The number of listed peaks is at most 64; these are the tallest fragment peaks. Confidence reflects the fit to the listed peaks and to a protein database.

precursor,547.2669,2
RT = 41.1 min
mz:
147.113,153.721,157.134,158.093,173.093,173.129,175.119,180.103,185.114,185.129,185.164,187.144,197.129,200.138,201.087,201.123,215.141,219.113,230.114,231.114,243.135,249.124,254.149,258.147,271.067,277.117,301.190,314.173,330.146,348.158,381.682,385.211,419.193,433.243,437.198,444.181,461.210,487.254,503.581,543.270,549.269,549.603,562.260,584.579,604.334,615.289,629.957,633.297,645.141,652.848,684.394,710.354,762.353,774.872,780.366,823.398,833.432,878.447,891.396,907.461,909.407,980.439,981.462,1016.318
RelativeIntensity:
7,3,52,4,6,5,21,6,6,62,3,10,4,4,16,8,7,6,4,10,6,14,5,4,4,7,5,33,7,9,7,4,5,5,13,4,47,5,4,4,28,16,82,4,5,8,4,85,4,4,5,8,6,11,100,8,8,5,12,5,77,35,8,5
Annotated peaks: y1 = 147.113 | y7 = 780.366 | y8 = 909.407 | y9 = 980.439 | b2 = 185.129 | b3 = 314.173 | b4 = 385.211 | y7-H2O = 762.353 | y7-H2O(2+) = 381.682 | y8-H2O = 891.396 | a2 = 157.134 | int. AE-CO = 173.093 | int. AE = 201.087
Top candidate: IAEAGSRM(+15.99)DK (likely, 80%)

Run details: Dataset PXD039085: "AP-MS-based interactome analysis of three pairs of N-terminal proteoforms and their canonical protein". The specimen is from Homo sapiens. Experimental condition: strain: HEK293T; material: cells (anti-FLAG pull-down from lysate); treatment: bait EIF4A1-FLAG canonical (full-length). Protease for the digest: trypsin. Note that the data were acquired on Q Exactive HF with HCD fragmentation.